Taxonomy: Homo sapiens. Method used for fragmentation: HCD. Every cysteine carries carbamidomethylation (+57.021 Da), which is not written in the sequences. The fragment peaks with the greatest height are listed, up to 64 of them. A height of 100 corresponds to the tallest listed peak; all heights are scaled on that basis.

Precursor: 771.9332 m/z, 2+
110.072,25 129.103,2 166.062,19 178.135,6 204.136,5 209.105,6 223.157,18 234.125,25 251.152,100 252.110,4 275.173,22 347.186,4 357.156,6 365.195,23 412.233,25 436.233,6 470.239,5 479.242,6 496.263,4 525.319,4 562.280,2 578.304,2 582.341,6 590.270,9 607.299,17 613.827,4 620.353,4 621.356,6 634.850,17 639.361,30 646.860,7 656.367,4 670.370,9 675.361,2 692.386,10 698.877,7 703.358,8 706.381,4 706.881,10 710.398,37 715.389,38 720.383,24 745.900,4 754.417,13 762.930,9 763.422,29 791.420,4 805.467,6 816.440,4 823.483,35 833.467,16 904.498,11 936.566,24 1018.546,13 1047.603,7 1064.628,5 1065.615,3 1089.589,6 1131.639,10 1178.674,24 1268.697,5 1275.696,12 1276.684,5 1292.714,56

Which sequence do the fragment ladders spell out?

At charge 2+, a precursor m/z of 771.9332 gives a neutral mass of 1541.852 Da.

From the C-terminus, the y series, with water plus one proton (19.018) as its origin:
y2 204.136: +185.118 = a gap (could be G + K, in either order)
y3 275.173: +71.037 = A
y4 412.233: +137.060 = H
y5 525.319: +113.086 = L/I
y6 582.341: +57.022 = G
y7 639.361: +57.020 = G
y8 710.398: +71.037 = A
y9 823.483: +113.085 = L/I
y10 936.566: +113.083 = L/I
y11 1064.628: +128.062 = Q
y12 1178.674: +114.046 = N
y13 1292.714: +114.040 = N
MH+ - last y ion: 250.15 = a gap (could be H + L/I, in either order)

Stepping through the b ions from the N-terminus, beginning from a proton (1.007):
b2 251.152: +250.145 = a gap (could be H + L/I, in either order)
b3 365.195: +114.043 = N
b4 479.242: +114.047 = N
b5 607.299: +128.057 = Q
b6 720.383: +113.084 = L/I
b7 833.467: +113.084 = L/I
b8 904.498: +71.031 = A
b? 1018.546: +114.048 = a gap consistent with N, or G + G
b? 1131.639: +113.093 = L/I
b? 1268.697: +137.058 = H
From the final b ion to the full peptide (MH+, water subtracted): 256.15 = a gap (could be K + Q, in either order)

Sequence with mass gaps: {250.145}NNQLLAGGLHA{185.118}. Leu and Ile weigh the same, so both are written L.

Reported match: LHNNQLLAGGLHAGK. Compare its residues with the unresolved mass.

250.145: LH, 250.143 by calculation
185.118: GK, 185.116 by calculation
Whole peptide: calculated 1541.843 Da, measured 1541.852.

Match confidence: 99%
Fragment ions: 110.07: imm(H), 129.10: y1-H2O, 204.14: y2, 209.11: internal-HA, 223.16: a2, 251.15: b2, 252.11: internal-HN, 275.17: y3, 347.19: b3-H2O, 357.16: internal-NNQ, 365.20: b3, 412.23: y4, 470.24: internal-NNQL, 479.24: b4, 525.32: y5, 582.34: y6, 590.27: b5-NH3, 607.30: b5, 634.85: b12²⁺, 639.36: y7, 646.86: y13²⁺, 670.37: b13²⁺, 692.39: a6, 698.88: b14²⁺, 703.36: b6-NH3, 706.88: y14-NH3²⁺, 710.40: y8, 715.39: y14²⁺, 720.38: b6, 762.93: p-H2O²⁺, 763.42: p-NH3²⁺, 816.44: b7-NH3, 823.48: y9, 833.47: b7, 904.50: b8, 936.57: y10, 1018.55: b10, 1047.60: y11-NH3, 1064.63: y11, 1131.64: b11, 1178.67: y12, 1268.70: b12, 1275.70: y13-NH3, 1292.71: y13